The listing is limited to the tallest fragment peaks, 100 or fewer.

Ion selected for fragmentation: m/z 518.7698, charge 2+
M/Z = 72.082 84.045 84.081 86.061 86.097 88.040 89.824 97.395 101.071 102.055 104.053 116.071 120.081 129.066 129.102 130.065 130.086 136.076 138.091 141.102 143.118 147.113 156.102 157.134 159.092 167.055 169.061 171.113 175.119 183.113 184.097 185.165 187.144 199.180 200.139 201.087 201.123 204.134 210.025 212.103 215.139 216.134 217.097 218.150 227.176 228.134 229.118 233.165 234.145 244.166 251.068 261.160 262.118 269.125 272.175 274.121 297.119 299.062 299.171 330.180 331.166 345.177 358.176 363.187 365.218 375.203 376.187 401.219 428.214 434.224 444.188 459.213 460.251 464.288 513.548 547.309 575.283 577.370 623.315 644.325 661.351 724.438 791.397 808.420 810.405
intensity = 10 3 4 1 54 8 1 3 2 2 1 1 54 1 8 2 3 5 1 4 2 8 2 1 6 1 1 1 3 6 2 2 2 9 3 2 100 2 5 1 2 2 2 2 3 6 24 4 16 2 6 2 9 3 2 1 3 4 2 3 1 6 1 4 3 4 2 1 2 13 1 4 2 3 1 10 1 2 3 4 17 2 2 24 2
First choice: DLFNLAESK
Chance of being right: 0.99
Competing matches: none in contention
Matched intensity: 74% | From protein: Biliverdin reductase A (PLOB_00037062, A0ABN8P4V0) | Protein positions: 106-114 | Protein's organism: Porites lobata
Fragment ions:
147.113  y1
234.145  y2
363.187  y3
434.224  y4
547.309  y5
661.351  y6
808.420  y7
229.118  b2
376.187  b3
129.102  y1-H2O
130.086  y1-NH3
216.134  y2-H2O
345.177  y3-H2O
644.325  y6-NH3
791.397  y7-NH3
358.176  b3-H2O
88.040  a1
201.123  a2
200.139  internal NL-CO
201.087  internal AE
228.134  internal NL
233.165  internal LF-CO
261.160  internal LF
262.118  internal FN
299.171  internal NLA
375.203  internal LFN
428.214  internal NLAE
84.045  imm E-H2O
84.081  imm K-NH3
86.097  imm L/I
102.055  imm E
120.081  imm F

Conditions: Sample from Porites lobata. Recorded for this sample: material: coral fragment; extract: host S9 post-mitochondrial protein fraction, tryptic digest. The sample was digested using trypsin. Precursors were fragmented using HCD; instrument: Q Exactive.